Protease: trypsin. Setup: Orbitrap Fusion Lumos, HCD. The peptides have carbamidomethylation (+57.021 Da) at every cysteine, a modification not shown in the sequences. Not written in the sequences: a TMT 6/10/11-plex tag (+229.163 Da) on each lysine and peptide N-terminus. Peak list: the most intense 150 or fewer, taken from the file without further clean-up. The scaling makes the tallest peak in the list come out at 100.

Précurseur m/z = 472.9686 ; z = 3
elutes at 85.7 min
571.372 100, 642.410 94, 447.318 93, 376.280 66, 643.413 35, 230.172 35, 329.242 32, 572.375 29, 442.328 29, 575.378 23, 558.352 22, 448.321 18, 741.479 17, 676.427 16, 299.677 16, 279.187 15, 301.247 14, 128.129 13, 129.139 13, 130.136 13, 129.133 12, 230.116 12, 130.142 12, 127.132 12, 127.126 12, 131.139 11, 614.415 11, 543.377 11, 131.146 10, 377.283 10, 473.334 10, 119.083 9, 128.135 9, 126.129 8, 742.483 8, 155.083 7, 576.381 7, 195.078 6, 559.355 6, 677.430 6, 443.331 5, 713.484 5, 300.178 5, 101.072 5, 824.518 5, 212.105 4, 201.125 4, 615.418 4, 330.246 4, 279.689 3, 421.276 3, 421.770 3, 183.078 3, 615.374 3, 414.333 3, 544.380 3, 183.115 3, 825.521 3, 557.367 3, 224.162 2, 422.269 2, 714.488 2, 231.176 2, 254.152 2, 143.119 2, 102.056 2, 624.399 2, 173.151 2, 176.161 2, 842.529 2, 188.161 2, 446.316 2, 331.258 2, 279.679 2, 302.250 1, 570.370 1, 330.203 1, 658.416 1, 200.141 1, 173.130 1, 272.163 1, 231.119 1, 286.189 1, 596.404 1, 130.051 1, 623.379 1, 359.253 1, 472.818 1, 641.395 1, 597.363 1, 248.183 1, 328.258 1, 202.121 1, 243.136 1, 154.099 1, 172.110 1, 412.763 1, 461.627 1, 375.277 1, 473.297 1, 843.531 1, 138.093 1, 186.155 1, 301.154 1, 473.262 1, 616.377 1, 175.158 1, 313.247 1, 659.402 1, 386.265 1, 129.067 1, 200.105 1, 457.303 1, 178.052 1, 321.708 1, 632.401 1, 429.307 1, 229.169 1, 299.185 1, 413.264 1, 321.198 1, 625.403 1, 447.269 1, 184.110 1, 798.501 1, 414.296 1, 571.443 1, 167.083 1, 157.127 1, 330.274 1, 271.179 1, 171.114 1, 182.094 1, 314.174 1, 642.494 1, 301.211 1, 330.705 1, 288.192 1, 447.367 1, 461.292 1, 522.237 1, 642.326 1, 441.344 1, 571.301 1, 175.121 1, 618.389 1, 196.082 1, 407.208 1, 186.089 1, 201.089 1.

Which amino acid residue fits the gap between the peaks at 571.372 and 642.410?
Taking the difference yields 71.038, in agreement with alanine (A), residue mass 71.037.

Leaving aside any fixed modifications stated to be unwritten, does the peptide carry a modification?
No modifications to list.

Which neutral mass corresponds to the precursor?
1415.884 Da, obtained as 3 × (m/z − 1.00728).

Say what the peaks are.
376.280,y1
447.318,y2
224.162,y2^2
575.378,y3
288.192,y3^2
676.427,y4
329.242,b1
442.328,b2
571.372,b3
642.410,b4
741.479,b5
842.529,b6
359.253,y1-NH3
429.307,y2-H2O
557.367,y3-H2O
558.352,y3-NH3
279.679,y3-NH3^2
658.416,y4-H2O
659.402,y4-NH3
330.203,y4-NH3^2
624.399,b4-H2O
824.518,b6-H2O
301.247,a1
414.333,a2
543.377,a3
614.415,a4
713.484,a5
143.119,AV-CO internal
171.114,AV internal
172.110,QA-CO internal
173.130,VT-CO internal
183.078,EA-H2O internal
183.115,VT-H2O internal
200.105,QA internal
201.089,EA internal
201.125,VT internal
202.121,TQ-CO internal
212.105,TQ-H2O internal
230.116,TQ internal
243.136,LE internal
254.152,AVT-H2O internal
272.163,AVT internal
301.154,TQA internal
314.174,LEA internal
101.072,imm(Q)
102.056,imm(E)
230.172,tag ion
126.129,reporter ion
127.126,reporter ion
127.132,reporter ion
128.129,reporter ion
128.135,reporter ion
129.133,reporter ion
129.139,reporter ion
130.136,reporter ion
130.142,reporter ion
131.139,reporter ion
131.146,reporter ion
231.119,TQ internal isotope
231.176,tag ion isotope
302.250,a1 isotope
330.246,b1 isotope
330.705,y4-NH3^2 isotope
377.283,y1 isotope
443.331,b2 isotope
448.321,y2 isotope
544.380,a3 isotope
559.355,y3-NH3 isotope
572.375,b3 isotope
576.381,y3 isotope
615.418,a4 isotope
625.403,b4-H2O isotope
643.413,b4 isotope
677.430,y4 isotope
714.488,a5 isotope
742.483,b5 isotope
825.521,b6-H2O isotope
843.531,b6 isotope

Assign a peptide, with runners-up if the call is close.
VLEAVTQAK 0.99

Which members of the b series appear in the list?
b1, b2, b3, b4, b5 and b6.

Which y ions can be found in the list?
y1, y2, y3 and y4.

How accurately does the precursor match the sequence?
Since the calculated m/z is 472.9657, the error works out to +6.1 ppm.

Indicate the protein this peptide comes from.
Proton-translocating NADH-quinone oxidoreductase, chain M (Dhaf_3742, B8FRJ8), residues 506 to 514.